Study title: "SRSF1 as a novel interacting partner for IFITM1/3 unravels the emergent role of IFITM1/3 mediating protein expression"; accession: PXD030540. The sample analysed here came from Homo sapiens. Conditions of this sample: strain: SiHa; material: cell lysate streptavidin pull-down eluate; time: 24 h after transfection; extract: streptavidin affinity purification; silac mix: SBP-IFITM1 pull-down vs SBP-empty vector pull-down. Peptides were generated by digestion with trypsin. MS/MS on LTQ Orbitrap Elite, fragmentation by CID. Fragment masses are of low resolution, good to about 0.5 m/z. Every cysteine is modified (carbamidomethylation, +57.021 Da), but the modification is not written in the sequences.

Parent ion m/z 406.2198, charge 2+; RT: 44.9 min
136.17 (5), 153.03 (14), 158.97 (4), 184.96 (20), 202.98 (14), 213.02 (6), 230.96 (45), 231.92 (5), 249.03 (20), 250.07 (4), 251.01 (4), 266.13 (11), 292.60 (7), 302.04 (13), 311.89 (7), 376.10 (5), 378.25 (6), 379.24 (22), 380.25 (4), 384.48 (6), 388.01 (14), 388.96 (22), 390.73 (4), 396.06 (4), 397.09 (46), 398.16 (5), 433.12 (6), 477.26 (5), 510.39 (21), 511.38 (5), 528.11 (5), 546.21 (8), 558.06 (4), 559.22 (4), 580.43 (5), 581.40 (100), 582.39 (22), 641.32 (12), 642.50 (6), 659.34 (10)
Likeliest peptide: DDAMLLK[Label:13C(6)]
P(correct): 99%
Modified residues: a heavy SILAC label on K7
Calculated monoisotopic mass: 810.4253 Da
Precursor mass error: -0.3 ppm
Intensity explained: 71%
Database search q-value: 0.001
From protein: 60 kDa heat shock protein, mitochondrial (HSPD1, P10809)
Protein positions: 353-359
Protein's organism: Homo sapiens
Interpreted peaks:
y1-NH3 136.17
y1 153.03
a2 202.98
b2-H2O 213.02
b2 230.96
y2 266.13
b3 302.04
y3 379.24
y3 13C 380.25
prec-H2O 2+ 397.09
b4 433.12
y4 510.39
y4 13C 511.38
b5-H2O 528.11
b5 546.21
y5 581.40
y5 13C 582.39
b6-H2O 641.32
b6-H2O 13C 642.50
b6 659.34